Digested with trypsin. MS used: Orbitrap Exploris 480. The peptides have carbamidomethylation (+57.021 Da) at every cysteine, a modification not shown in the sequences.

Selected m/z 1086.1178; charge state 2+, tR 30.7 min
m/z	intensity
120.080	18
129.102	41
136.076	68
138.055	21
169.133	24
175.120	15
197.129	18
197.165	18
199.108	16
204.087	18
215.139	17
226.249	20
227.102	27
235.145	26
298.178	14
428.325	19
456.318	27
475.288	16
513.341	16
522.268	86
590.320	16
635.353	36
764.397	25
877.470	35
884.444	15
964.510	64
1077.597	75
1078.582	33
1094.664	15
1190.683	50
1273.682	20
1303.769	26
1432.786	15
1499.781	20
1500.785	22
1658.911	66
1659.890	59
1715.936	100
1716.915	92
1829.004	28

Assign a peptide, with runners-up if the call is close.
KTLLGPEEILLSIEIPYSR (high, 99%)

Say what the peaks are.
immonium Y 136.076
y1 175.120
int. TL-H2O 197.129
int. PE-CO 199.108
int. TL 215.139
int. PE 227.102
a4 428.325
b4 456.318
b5 513.341
y4 522.268
y5 635.353
y6 764.397
y7 877.470
y8 964.510
y9 1077.597
b10 1094.664
y10 1190.683
y11 1303.769
y12 1432.786
y14 1658.911
y15 1715.936
y16 1829.004

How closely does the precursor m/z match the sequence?
We calculate m/z 1086.1197, so the error is -1.8 ppm.

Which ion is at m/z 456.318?
m/z 456.318 = b4; the first 4 residues (KTLL), charge 1+.